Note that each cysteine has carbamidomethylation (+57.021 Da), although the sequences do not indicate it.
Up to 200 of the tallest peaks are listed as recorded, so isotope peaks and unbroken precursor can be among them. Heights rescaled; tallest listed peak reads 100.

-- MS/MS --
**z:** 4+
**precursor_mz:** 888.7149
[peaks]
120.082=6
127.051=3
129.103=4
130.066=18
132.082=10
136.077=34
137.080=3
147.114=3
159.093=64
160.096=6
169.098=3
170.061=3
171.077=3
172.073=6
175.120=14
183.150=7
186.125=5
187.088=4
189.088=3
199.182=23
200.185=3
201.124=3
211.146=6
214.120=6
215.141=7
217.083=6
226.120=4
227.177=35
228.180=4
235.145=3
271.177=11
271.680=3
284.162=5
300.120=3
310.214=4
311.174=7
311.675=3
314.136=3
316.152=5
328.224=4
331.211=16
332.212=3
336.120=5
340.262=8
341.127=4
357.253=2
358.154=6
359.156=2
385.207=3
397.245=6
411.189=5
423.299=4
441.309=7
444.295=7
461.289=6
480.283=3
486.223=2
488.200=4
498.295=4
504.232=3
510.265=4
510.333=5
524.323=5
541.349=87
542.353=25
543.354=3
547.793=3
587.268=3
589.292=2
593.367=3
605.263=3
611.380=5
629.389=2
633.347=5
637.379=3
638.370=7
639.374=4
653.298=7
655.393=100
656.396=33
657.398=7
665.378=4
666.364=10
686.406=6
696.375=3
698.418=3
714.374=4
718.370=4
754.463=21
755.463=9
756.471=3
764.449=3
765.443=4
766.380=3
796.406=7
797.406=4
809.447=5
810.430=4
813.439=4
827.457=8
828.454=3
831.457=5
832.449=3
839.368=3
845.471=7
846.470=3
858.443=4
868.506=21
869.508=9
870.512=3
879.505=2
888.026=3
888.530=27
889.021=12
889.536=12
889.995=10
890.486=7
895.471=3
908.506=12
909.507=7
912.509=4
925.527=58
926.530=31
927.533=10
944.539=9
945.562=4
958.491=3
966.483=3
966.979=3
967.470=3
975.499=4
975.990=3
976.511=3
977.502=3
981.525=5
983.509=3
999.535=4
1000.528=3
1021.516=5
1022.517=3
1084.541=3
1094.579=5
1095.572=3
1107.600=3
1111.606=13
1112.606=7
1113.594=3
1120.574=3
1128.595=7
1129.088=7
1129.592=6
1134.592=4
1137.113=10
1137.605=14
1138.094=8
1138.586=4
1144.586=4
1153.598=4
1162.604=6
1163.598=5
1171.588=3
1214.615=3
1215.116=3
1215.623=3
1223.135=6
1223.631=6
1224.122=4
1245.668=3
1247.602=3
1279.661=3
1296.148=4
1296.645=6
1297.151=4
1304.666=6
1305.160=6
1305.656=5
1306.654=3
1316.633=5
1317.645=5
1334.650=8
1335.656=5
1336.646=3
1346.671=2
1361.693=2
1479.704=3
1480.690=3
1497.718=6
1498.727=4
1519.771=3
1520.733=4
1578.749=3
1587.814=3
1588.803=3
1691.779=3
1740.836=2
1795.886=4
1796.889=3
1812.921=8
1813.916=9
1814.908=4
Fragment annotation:
175.120  y1 +R
331.211  y3 +GV
444.295  y4 +I
541.349  y5 +P
271.177  y5^2+
655.393  y6 +N
754.463  y7 +V
868.506  y8 +N
925.527  y9 +G
1111.606  y10 +W
1361.693  y12 +SY
1587.814  y14 +PE
858.443  y15^2+ +Q
1812.921  y16 +P
975.499  y17^2+ +H
1137.113  y20^2+ +PLI
1223.135  y22^2+ +GD
1304.666  y23^2+ +Y
227.177  b2 +IL
340.262  b3 +L
441.309  b4 +T
629.389  b6 +ST
845.471  b8 +SE
944.539  b9 +V
1107.600  b10 +Y
1279.661  b12 +GD
524.323  y5-NH3
638.370  y6-NH3
908.506  y9-NH3
1094.579  y10-NH3
547.793  y10-NH3^2+
1795.886  y16-NH3
966.483  y17-H2O^2+
966.979  y17-NH3^2+
1128.595  y20-NH3^2+
1214.615  y22-NH3^2+
1296.148  y23-NH3^2+
423.299  b4-H2O
510.333  b5-H2O
611.380  b6-H2O
698.418  b7-H2O
827.457  b8-H2O
1497.718  b27-NH3^2+
199.182  a2
171.077  internal-TS-H2O
172.073  internal-GN
183.150  internal-PL-CO
186.125  internal-NV-CO
189.088  internal-TS
211.146  internal-PL
214.120  internal-NV
215.141  internal-LT
217.083  internal-SE
226.120  internal-PQ
310.214  internal-LLT-H2O
311.174  internal-VNP
314.136  internal-PES
316.152  internal-SEV
328.224  internal-LLT
336.120  internal-YGD
358.154  internal-WGN
461.289  internal-PLIH
686.406  internal-PLIHPQ
136.077  imm Y
159.093  imm W
137.080  imm Y M+1
160.096  imm W M+1
200.185  a2 M+1
228.180  b2 M+1
271.680  y5^2+ M+1
332.212  y3 M+1
359.156  internal-WGN M+1
542.353  y5 M+1
543.354  y5 M+2
639.374  y6-NH3 M+1
656.396  y6 M+1
657.398  y6 M+2
755.463  y7 M+1
756.471  y7 M+2
828.454  b8-H2O M+1
846.470  b8 M+1
869.508  y8 M+1
870.512  y8 M+2
909.507  y9-NH3 M+1
926.530  y9 M+1
927.533  y9 M+2
1112.606  y10 M+1
1129.088  y20-NH3^2+ M+1
1129.592  y20-NH3^2+ M+2
1137.605  y20^2+ M+1
1215.116  y22-NH3^2+ M+1
1215.623  y22-NH3^2+ M+2
1223.631  y22^2+ M+1
1224.122  y22^2+ M+2
1296.645  y23-NH3^2+ M+1
1297.151  y23-NH3^2+ M+2
1305.160  y23^2+ M+1
1305.656  y23^2+ M+2
1796.889  y16-NH3 M+1
1813.916  y16 M+1
1814.908  y16 M+2
Suggested sequence: ILLTSTSEVYGDPLIHPQPESYWGNVNPIGVR
Assignment confidence: 0.99
Modifications: none; Elemental formula: C162H247N41O49; Calculated monoisotopic mass: 3550.8096 Da; Explained intensity: 70%; Cleavages seen: 22 of 31; Order not fixed by the main ion series: S5-T6, S7-E8, G11-D12, P13-I15, P19-E20, S21-Y22, G30-V31

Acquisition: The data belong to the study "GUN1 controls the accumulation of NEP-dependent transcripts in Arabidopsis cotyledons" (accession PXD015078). The biological source of the sample is Arabidopsis thaliana. Experimental condition: strain: Col-0; genotype: wild type; material: seedlings (cotyledons); treatment: lincomycin; time: 6 days after sowing; extract: soluble protein fraction. The digesting enzyme was trypsin. The instrument in this experiment was Q Exactive.